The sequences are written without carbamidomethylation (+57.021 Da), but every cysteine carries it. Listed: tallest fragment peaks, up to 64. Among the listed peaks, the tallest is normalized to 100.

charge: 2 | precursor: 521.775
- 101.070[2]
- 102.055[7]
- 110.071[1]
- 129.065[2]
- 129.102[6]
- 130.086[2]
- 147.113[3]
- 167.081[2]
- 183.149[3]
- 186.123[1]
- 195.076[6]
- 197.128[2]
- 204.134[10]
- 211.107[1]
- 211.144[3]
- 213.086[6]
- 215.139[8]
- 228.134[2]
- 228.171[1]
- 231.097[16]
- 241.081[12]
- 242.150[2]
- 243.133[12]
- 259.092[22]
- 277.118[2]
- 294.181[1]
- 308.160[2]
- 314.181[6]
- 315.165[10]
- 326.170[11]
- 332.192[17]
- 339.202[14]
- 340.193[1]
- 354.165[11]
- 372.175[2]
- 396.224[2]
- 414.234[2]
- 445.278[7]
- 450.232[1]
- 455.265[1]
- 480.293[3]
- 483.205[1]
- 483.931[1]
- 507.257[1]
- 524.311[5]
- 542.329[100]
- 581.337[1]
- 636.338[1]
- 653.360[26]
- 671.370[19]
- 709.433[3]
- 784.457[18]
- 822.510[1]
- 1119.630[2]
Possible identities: {"EEIEPLQGK": "firm, 99%"}
Formula: C45H75N11O17
Explained intensity: 84%
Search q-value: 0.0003
Peak identities: imm(Q) 101.070, a(1) 102.055, y(1)-H2O 129.102, y(1)-NH3 130.086, y(1) 147.113, internal-PL-CO 183.149, y(2)-H2O 186.123, y(2) 204.134, internal-PL 211.144, internal-EI-CO 215.139, a(2) 231.097, b(2)-H2O 241.081, internal-LQ 242.150, internal-EI 243.133, b(2) 259.092, y(3)-H2O 314.181, y(3)-NH3 315.165, y(3) 332.192, internal-PLQ 339.202, b(3)-H2O 354.165, b(3) 372.175, internal-PLQG 396.224, y(4) 445.278, b(4)-H2O 483.205, y(5) 542.329, y(6)-H2O 653.360, y(6) 671.370, y(7) 784.457

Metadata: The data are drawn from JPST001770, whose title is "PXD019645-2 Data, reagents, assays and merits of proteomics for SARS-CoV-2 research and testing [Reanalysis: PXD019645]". The sample was digested using trypsin. Measured on Orbitrap Fusion Lumos.